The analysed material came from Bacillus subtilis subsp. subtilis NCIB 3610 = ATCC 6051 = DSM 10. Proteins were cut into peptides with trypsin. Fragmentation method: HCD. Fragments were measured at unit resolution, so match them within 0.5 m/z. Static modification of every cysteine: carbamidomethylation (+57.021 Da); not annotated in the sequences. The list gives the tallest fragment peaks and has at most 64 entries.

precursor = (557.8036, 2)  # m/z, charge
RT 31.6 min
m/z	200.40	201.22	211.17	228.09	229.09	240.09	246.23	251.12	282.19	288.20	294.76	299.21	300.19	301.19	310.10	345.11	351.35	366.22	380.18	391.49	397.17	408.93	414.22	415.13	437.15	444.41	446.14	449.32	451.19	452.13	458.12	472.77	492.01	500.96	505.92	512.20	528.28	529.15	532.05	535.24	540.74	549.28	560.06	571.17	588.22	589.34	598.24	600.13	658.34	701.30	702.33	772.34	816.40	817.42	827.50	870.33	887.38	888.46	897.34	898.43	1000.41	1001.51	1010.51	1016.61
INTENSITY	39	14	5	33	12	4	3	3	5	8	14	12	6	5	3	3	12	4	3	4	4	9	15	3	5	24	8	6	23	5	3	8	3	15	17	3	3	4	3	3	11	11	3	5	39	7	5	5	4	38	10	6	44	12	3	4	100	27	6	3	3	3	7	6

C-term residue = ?
Arginine, R.

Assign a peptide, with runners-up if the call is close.
NLADIHYIR - 99%

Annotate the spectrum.
y7 887.38 | y6 816.40 | y4 588.22 | y5 701.30 | b2 228.09 | y7+i 888.46 | y7²⁺ 444.41 | y3 451.19 | y8²⁺ 500.96 | b4 414.22 | y4²⁺ 294.76 | y6+i 817.42 | y5²⁺ 351.35 | b3 299.21 | y5+i 702.33 | y6²⁺ 408.93 | y2 288.20 | y4+i 589.34 | b3-NH3 282.19 | b2-NH3 211.17 | y4-NH3 571.17 | y3+i 452.13 | b4-NH3 397.17 | y7-NH3 870.33 | b4+i 415.13 | b7 827.50 | y8 1000.41

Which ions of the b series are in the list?
b2, b3, b4 and b7.

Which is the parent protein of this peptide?
UTP--glucose-1-phosphate uridylyltransferase (gtaB, Q05852), residues 95 to 103.

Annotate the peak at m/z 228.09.
You are looking at b2 at m/z 228.09, which corresponds to the first 2 residues (NL), charge 1+.